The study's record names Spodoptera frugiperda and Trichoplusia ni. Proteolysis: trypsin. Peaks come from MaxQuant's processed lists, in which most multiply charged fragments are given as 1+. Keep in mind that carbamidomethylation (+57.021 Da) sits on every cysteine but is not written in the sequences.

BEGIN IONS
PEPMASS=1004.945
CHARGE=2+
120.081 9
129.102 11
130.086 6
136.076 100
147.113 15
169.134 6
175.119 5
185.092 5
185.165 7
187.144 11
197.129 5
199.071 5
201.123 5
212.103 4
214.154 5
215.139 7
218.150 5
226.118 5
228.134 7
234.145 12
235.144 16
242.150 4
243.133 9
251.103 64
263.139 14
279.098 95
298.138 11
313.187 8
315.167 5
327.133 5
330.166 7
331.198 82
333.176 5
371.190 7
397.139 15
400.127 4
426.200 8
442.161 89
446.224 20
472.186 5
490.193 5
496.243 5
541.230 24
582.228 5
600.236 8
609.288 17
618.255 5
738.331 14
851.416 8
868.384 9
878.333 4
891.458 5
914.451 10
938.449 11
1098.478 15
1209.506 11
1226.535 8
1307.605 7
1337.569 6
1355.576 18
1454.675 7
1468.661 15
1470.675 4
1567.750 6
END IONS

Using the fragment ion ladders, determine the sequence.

Precursor record: m/z 1004.945 | charge 2+ | neutral mass 2007.875 Da.

y ladder, starting at 19.018 for water plus a proton, read from the C-terminus:
y1 147.113: +128.095 = K
y2 234.145: +87.032 = S
y3 331.198: +97.053 = P
y4 446.224: +115.026 = D
y5 609.288: +163.064 = Y
y6 738.331: +129.043 = E
y7 851.416: +113.085 = L/I
y8 938.449: +87.033 = S
y9 1098.478: +160.029 = C(+57.02)
y10 1226.535: +128.057 = Q
y11 1355.576: +129.041 = E
y12 1468.661: +113.085 = L/I
Spacing between the final y ion and MH+: 540.22 = residues left unassigned

In the b series, reading runs from the N-terminus and begins at a proton (1.007):
b2 279.098: +278.091 = a gap, perhaps D + Y, or F + M, or M + M(+15.99)
b3 442.161: +163.063 = Y
b4 541.230: +99.069 = V

The steps fix <gap 278.091>YVLEQCSLEYDPSK, where a mass stands for residues that they leave open. L = Leu or Ile.

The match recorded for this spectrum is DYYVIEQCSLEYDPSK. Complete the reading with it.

278.091 Da is DY, whose residues add up to 278.090.
Its calculated mass is 2007.877 Da, and the precursor gives 2007.875.

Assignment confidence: 0.99
What each peak is: 136.076 imm Y | 279.098 b2 | 442.161 b3 | 331.198 y3 | 251.103 a2 | 541.230 b4 | 446.224 y4 | 1355.576 y11 | 609.288 y5 | 235.144 int YV-28 | 147.113 y1 | 1468.661 y12 | 1098.478 y9 | 263.139 int YV | 738.331 y6 | 234.145 y2 | 129.102 y1-18 | 938.449 y8 | 1209.506 y10-17 | 243.133 int IE | 1226.535 y10 | 426.200 int YYV | 313.187 y3-18 | 851.416 y7 | 330.166 int SLE | 215.139 int IE-28 | 371.190 int IEQ | 1337.569 y11-18 | 130.086 y1-17 | 327.133 int YY | 490.193 int CSLE | 185.092 int PS | 201.123 int SL